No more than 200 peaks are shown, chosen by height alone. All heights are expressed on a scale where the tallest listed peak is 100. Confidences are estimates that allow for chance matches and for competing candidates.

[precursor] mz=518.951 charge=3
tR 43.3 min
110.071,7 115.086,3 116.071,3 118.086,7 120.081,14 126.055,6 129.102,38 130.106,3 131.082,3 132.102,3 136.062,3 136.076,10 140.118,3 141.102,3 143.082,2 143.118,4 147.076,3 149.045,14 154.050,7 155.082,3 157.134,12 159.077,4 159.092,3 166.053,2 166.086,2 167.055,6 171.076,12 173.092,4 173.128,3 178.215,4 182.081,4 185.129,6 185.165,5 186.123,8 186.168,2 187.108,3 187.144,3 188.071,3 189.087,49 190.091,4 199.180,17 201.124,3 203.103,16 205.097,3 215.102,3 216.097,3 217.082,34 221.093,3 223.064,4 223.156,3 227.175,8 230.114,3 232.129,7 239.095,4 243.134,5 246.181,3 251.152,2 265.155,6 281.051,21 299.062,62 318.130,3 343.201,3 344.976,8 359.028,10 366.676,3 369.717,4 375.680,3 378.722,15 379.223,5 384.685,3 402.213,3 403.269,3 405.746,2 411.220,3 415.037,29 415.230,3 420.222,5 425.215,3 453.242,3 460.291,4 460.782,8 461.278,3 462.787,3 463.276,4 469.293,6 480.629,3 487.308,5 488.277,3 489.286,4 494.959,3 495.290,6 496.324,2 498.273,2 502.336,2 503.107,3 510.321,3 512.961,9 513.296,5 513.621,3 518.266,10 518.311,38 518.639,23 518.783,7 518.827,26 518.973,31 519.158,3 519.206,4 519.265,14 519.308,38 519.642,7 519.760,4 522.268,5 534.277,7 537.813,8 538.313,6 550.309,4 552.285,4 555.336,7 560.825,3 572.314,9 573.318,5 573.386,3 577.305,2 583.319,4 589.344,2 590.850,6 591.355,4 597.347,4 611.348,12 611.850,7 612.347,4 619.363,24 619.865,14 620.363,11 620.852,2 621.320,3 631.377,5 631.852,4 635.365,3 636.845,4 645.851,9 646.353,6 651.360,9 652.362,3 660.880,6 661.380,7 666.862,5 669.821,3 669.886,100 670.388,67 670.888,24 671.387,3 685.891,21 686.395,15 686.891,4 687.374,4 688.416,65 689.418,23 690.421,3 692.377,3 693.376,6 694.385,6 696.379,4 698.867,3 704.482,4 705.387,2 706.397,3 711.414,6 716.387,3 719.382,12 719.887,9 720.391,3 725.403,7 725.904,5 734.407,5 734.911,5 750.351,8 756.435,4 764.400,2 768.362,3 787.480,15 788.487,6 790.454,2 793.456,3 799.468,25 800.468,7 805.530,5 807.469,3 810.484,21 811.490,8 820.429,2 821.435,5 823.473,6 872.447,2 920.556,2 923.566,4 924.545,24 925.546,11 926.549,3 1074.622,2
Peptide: SETGAGKHVPRAVFV
Confidence: 0.99
Not ruled out: n/a
Mods: none | Elemental formula: C69H111N21O20 | Calculated mass: 1553.8314 Da | Cleavages seen: 10 of 14 | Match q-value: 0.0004 | Observed mass: 1553.831 Da | Residues whose order the peaks leave open: G6-K7, P10-V13
Identified fragments:
118.086,y1+
265.155,y2+
688.416,y6+
787.480,y7+
924.545,y8+
555.336,y10++
590.850,y11++
619.363,y12++
669.886,y13++
734.407,y14++
217.082,b2+
318.130,b3+
768.362,b8+
384.685,b8++
645.851,b13++
719.382,b14++
660.880,y13-H2O++
725.403,y14-H2O++
750.351,b8-H2O+
375.680,b8-H2O++
425.215,b9-H2O++
552.285,b11-NH3++
636.845,b13-H2O++
189.087,a2+
131.082,internal TG-CO
159.077,internal TG
186.123,internal GK
230.114,internal TGA
110.071,immonium H
120.081,immonium F
190.091,a2+ M+1
591.355,y11++ M+1
619.865,y12++ M+1
620.363,y12++ M+2
646.353,b13++ M+1
661.380,y13-H2O++ M+1
670.388,y13++ M+1
670.888,y13++ M+2
671.387,y13++ M+3
689.418,y6+ M+1
690.421,y6+ M+2
719.887,b14++ M+1
720.391,b14++ M+2
725.904,y14-H2O++ M+1
734.911,y14++ M+1
788.487,y7+ M+1
925.546,y8+ M+1
926.549,y8+ M+2
Probable second peptide in the scan: ILVKHLTNV [z=2] - b2+ 227.175, y2+ 232.129, y5+ 583.319, b6+ 704.482, y6+ 711.414, b7+ 805.530, y7+ 810.484, y8+ 923.566

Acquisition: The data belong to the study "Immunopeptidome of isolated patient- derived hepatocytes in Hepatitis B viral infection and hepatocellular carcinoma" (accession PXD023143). Taxon: Homo sapiens. Sample conditions: extract: HLA-I bound peptides (immunoprecipitation). Undigested sample; no protease applied. Mass spectrometer Orbitrap Fusion Lumos, fragmentation HCD.